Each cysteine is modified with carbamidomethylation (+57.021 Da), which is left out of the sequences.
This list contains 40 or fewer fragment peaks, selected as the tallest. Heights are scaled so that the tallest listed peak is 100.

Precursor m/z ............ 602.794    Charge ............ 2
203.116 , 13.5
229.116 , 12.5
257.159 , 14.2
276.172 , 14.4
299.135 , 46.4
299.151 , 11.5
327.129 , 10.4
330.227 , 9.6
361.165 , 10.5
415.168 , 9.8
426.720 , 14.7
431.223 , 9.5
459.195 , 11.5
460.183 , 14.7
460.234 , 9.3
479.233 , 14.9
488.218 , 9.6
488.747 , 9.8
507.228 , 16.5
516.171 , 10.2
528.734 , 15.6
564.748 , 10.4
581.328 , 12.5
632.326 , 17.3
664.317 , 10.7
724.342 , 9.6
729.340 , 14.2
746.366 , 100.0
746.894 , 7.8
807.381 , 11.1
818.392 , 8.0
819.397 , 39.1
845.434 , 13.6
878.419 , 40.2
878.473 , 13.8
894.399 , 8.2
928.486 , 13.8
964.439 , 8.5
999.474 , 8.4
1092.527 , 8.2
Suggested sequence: IDMVNDQ[+0.9840]LAGK
Confidence in the match: 0.75
Precursor neutral mass: 1203.573 Da
Labelled peaks: {"632.33": "y6", "746.37": "y7", "845.43": "y8", "488.75": "y9²⁺", "229.12": "b2", "257.16": "y3-H2O", "729.34": "y7-NH3", "460.18": "int DMVN"}

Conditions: Organism(s): Caulobacter vibrioides NA1000. Caulobacter vibrioides strains with mutated or truncated PcoB (outer membrane copper transporter) and PcoA were compared by proteomics of periplasmic/outer membrane fractions. The study asks how the PcoB N-terminal domain affects PcoA and PcoB abundance and stability. Recorded for this sample: strain: NA1000; medium: PYE. The peptides come from proteins digested with trypsin. Run on timsTOF Pro.